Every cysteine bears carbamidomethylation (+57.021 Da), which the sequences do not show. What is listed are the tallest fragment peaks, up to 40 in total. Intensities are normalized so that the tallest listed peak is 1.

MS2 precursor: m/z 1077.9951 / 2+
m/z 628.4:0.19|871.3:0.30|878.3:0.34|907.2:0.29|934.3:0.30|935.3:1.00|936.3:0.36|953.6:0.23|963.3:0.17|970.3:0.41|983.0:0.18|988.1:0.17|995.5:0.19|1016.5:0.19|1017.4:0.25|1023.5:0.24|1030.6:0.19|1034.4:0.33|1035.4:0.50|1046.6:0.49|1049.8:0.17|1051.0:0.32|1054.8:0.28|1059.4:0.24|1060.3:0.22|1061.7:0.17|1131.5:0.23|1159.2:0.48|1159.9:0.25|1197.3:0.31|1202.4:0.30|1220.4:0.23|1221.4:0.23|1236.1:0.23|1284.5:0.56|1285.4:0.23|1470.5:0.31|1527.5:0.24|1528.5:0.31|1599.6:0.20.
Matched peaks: y_9 878.3, y_10 +G 935.3, y_11 +V 1034.4, y_12 +Y 1197.3, y_13 +S 1284.5, y_14 +W 1470.5, y_15 +G 1527.5, y_20++ 1049.8, b_8 871.3, b_11 +SYV 1220.4, y_11-NH3 1017.4, b_11-H2O 1202.4, y_10 isotope 936.3, y_13 isotope 1285.4
Best candidate: GQIEEAGWSYVGGWTGQ[+0.9840]GGSK
Confidence: more likely than not, 80%
Observed mass: 2153.976 Da

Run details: Proteins were subjected to digestion with trypsin. Precursor fragmentation: CID. Fragments were measured at unit resolution, so match them within 0.5 m/z.